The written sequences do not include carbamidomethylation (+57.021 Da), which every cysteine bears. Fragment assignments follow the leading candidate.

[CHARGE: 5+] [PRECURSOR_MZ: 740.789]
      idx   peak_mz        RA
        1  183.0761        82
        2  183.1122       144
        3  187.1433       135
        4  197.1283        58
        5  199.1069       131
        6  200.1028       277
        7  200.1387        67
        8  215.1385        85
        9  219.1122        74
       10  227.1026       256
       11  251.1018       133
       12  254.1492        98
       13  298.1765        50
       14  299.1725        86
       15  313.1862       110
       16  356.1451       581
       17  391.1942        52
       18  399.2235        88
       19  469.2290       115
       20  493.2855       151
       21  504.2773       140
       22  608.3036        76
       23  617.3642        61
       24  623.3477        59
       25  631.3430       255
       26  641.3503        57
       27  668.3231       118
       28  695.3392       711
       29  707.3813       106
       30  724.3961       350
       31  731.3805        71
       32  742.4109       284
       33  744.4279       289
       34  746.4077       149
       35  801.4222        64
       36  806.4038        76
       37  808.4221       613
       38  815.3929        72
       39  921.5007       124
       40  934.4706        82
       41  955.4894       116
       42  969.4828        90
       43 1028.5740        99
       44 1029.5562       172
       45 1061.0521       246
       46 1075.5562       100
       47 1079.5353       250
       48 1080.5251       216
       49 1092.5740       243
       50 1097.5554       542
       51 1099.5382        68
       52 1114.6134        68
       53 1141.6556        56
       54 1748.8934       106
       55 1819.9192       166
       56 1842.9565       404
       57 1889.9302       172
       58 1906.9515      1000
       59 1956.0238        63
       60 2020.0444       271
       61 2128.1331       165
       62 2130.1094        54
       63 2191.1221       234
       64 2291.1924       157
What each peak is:
493.2855 → y4
608.3036 → y5
695.3392 → y6
808.4221 → y7
921.5007 → y8
1092.5740 → y10
1748.8934 → y16
1819.9192 → y17
1906.9515 → y18
2020.0444 → y19
1061.0521 → y20²⁺
731.3805 → y21³⁺
2291.1924 → y22
742.4109 → b7
1097.5554 → b10
631.3430 → y6-CH4SO
744.4279 → y7-CH4SO
1028.5740 → y10-CH4SO
1075.5562 → y10-NH3
1141.6556 → y11-CH4SO
1842.9565 → y18-CH4SO
1889.9302 → y18-NH3
1956.0238 → y19-CH4SO
2128.1331 → y21-CH4SO
623.3477 → b6-H2O
724.3961 → b7-H2O
1079.5353 → b10-H2O
1080.5251 → b10-NH3
187.1433 → int. TI-CO
197.1283 → int. PV
199.1069 → int. TP
200.1028 → int. AQ
215.1385 → int. TI
227.1026 → int. PE
298.1765 → int. PVT
299.1725 → int. AQV
313.1862 → int. SKP
356.1451 → int. PEE
399.2235 → int. PVTT
469.2290 → int. PEEI
668.3231 → int. PEEIAQ
Shortlist:
* QSKPVTTPEEIAQVATISANGDKEIGNIISDAM[Oxidation]KK (confidence 0.90)
PTMs: oxidation on M33 | Elemental formula: C157H267N43O57S | Monoisotopic mass: 3698.9037 Da | Explained intensity: 81% | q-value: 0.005 | Source protein: 60 kDa heat shock protein, mitochondrial (HSPD1, P10809) | Position in protein: 158-192 | Species: Homo sapiens | Order taken from the database: Q1-T7, P8-E10, I11-Q13, N20-I25, G26-N27, A32-K35

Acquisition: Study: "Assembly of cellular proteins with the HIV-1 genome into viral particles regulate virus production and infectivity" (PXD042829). The sample was obtained from Homo sapiens. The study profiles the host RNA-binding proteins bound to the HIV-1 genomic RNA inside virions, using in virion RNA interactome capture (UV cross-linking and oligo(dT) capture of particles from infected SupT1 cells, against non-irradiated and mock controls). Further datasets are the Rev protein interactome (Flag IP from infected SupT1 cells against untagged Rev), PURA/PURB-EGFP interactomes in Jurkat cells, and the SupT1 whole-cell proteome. Sample conditions: strain: SupT1; material: Flag immunoprecipitate from cell lysate. Protease for the digest: trypsin. Instrument = Q Exactive. Peaks come from MaxQuant's processed lists, in which most multiply charged fragments are given as 1+.